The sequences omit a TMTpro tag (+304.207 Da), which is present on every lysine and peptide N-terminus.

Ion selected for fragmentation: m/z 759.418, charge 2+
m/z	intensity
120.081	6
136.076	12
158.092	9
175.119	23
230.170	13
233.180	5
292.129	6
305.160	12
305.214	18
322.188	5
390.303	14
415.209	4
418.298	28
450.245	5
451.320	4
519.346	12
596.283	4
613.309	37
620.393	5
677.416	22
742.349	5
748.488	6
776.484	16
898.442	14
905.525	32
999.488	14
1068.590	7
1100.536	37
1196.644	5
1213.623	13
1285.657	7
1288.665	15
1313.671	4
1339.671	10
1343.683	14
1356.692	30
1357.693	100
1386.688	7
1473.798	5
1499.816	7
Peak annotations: 175.119 is y1 +R, 322.188 is y2 +F, 450.245 is y3 +Q, 613.309 is y4 +Y, 742.349 is y5 +E, 898.442 is y7 +GV, 999.488 is y8 +T, 1100.536 is y9 +T, 418.298 is b1 +L, 519.346 is b2 +T, 620.393 is b3 +T, 677.416 is b4 +G, 776.484 is b5 +V, 905.525 is b6 +E, 1068.590 is b7 +Y, 1196.644 is b8 +Q, 158.092 is y1-NH3, 305.160 is y2-NH3, 596.283 is y4-NH3, 390.303 is a1, 748.488 is a5, 292.129 is internal-YQ, 120.081 is Imm-F, 136.076 is Imm-Y, 305.214 is cleaved tag
Ranked matches:
- LTTGVEYQFR (confident)
Explained intensity: 60%
Bonds covered: 9 of 9
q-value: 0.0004
Protein's organism: Mus musculus
Neutral mass: 1516.821 Da
Order not shown by the fragments: none

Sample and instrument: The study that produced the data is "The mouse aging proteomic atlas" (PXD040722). Species: Mus musculus. Sample details: strain: C57BL/6J; genotype: wild type; mixed in run: ages 6, 15, 24 and 30 months. Digestion was done with trypsin. MS used: Orbitrap Fusion Lumos.